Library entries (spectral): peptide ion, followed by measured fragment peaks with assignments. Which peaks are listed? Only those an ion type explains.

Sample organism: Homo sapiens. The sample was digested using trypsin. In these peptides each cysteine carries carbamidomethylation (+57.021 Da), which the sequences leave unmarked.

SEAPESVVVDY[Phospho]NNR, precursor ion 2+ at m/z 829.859
288.118 11 b(3)
403.199 7 y(3)
611.338 7 int. PESVVV
682.298 8 b(7)-H2O
686.303 100 y(11)++
700.325 14 b(7)
721.821 25 y(12)++
761.260 10 y(5)
821.358 8 precursor-NH3++
860.331 51 y(6)
898.453 7 b(9)
959.398 27 y(7)
1058.453 8 y(8)
1145.509 10 y(9)
Estimated probability: 99%

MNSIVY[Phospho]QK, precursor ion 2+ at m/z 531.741
229.068 4 b(2)-NH3
246.087 3 b(2)
300.193 3 int. SIV
315.112 9 b(3)-H2O
333.125 10 b(3)
372.094 3 int. Y[Phospho]Q
418.211 5 a(4)
446.209 4 b(4)
518.200 40 y(3)
522.734 8 precursor-H2O++
523.224 4 precursor-NH3++
584.247 3 int. IVY[Phospho]Q
617.271 100 y(4)
730.352 30 y(5)
817.388 53 y(6)
931.434 5 y(7)
Estimated probability: 99%